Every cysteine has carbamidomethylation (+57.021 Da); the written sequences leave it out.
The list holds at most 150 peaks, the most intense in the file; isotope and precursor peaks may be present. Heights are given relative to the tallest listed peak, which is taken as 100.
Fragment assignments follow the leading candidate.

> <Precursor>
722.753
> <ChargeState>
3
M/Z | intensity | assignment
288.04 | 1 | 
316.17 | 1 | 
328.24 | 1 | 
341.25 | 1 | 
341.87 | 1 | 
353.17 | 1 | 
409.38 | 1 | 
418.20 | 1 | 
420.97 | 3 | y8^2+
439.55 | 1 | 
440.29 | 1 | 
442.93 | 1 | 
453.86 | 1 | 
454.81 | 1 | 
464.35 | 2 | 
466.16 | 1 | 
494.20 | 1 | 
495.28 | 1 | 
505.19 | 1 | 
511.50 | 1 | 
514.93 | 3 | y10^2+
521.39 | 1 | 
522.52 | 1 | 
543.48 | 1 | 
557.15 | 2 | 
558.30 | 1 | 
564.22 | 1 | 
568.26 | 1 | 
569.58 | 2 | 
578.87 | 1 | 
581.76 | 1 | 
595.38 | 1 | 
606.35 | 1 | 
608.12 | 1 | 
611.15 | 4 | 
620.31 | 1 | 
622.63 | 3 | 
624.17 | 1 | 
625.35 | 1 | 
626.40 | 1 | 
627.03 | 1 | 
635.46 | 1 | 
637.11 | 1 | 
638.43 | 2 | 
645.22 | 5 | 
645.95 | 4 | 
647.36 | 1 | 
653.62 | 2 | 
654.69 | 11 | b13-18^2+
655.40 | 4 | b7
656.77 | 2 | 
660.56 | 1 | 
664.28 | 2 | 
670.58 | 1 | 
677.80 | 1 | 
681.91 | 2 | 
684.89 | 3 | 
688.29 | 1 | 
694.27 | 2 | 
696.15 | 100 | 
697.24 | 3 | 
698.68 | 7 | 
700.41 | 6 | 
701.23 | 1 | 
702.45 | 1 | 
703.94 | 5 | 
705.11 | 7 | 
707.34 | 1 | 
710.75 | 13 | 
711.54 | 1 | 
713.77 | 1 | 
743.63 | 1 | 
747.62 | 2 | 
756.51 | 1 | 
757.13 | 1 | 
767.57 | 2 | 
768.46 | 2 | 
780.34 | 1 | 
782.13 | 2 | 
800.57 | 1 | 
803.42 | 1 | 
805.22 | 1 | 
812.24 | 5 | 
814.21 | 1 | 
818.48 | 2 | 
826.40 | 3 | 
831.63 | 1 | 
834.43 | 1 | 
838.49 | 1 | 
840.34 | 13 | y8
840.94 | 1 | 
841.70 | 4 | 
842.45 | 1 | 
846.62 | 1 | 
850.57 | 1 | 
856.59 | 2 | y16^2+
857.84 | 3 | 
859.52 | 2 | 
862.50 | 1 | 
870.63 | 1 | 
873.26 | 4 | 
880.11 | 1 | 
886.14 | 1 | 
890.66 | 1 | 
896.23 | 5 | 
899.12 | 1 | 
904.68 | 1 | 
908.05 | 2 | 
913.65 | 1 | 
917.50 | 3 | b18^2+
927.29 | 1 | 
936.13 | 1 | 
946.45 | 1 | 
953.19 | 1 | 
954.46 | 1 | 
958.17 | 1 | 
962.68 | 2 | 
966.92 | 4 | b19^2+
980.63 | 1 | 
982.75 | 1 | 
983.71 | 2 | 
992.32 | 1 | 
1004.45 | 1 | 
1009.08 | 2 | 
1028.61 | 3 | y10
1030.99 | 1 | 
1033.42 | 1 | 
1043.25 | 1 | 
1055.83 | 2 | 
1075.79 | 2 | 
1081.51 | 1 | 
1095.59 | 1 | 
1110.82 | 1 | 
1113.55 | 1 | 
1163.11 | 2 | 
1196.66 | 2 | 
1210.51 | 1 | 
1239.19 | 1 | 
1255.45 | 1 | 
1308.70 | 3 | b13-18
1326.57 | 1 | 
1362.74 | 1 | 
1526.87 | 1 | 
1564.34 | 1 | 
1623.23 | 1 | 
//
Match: LGGLNSLLQIETSPSIPLVSK, 90%
PTMs: none
Elemental formula: C97H168N24O31
Calculated mass: 2165.2307 Da
Intensity explained: 14%
Cleavages seen: 6 of 20

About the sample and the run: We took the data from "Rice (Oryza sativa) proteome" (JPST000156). The sample material stems from Oryza sativa. Shotgun proteogenomics of undifferentiated cultured rice cells to build a proteome database that maps peptides to the rice genome and finds novel gene features. Tryptic digests were analysed unfractionated or after strong cation exchange or isoelectric focusing fractionation. Tryptic digests of cultured rice cell proteins, optionally fractionated by SCX or IEF; nanoLC-MS/MS on an LTQ Orbitrap hybrid ion trap-orbitrap. Recorded for this sample: material: undifferentiated cultured cells; extract: tryptic digest; fraction: IEF fraction 4. Enzyme used for proteolysis: trypsin. Instrument = LTQ Orbitrap. Fragment masses are of low resolution, good to about 0.5 m/z.